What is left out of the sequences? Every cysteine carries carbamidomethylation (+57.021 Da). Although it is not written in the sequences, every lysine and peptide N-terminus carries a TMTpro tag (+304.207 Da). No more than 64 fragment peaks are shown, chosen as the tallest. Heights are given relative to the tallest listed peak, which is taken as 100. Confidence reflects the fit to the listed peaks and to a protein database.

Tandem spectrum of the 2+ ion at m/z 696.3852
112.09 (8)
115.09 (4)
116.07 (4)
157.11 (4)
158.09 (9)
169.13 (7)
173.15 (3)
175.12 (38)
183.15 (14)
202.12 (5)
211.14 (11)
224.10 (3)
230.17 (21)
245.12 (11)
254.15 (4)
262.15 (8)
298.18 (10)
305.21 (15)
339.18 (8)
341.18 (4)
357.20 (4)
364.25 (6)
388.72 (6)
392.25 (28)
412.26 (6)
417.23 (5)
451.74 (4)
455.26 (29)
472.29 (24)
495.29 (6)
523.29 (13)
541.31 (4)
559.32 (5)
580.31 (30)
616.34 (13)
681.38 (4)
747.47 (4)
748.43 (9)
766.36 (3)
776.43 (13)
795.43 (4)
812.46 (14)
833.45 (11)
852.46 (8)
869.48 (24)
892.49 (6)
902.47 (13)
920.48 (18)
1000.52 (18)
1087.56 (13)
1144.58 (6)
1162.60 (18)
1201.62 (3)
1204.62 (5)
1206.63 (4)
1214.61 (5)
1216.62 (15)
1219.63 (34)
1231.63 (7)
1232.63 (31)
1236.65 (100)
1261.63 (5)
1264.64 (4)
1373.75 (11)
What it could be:
1. SMGPVGSPLSR: very high
Modifications: only the fixed ones; Calculated mass: 1390.7563 Da; Mass error: -0.3 ppm; Share of listed intensity explained: 55%; Cleavages seen: 8 of 10; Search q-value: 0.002; Observed mass: 1390.756 Da; Cleavage: one end was not made by the enzyme; Stretches of unproven order: P4-V5, P8-L9
Fragment matches: 175.12 y1+ | 262.15 y2+ | 472.29 y4+ | 559.32 y5+ | 616.34 y6+ | 812.46 y8+ | 869.48 y9+ | 1000.52 y10+ | 392.25 b1+ | 523.29 b2+ | 580.31 b3+ | 776.43 b5+ | 833.45 b6+ | 920.48 b7+ | 157.11 y1-H2O+ | 158.09 y1-NH3+ | 245.12 y2-NH3+ | 455.26 y4-NH3+ | 541.31 y5-H2O+ | 795.43 y8-NH3+ | 852.46 y9-NH3+ | 902.47 b7-H2O+ | 364.25 a1+ | 495.29 a2+ | 748.43 a5+ | 892.49 a7+ | 183.15 int PL-CO | 211.14 int PL | 254.15 int GPV | 298.18 int SPL | 341.18 int PVGS | 112.09 imm. R-NH3 | 305.21 intact tag

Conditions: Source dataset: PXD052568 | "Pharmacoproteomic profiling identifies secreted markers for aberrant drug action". Sample source (organism): Homo sapiens. The sample: strain: HepaRG. Digestion was done with trypsin.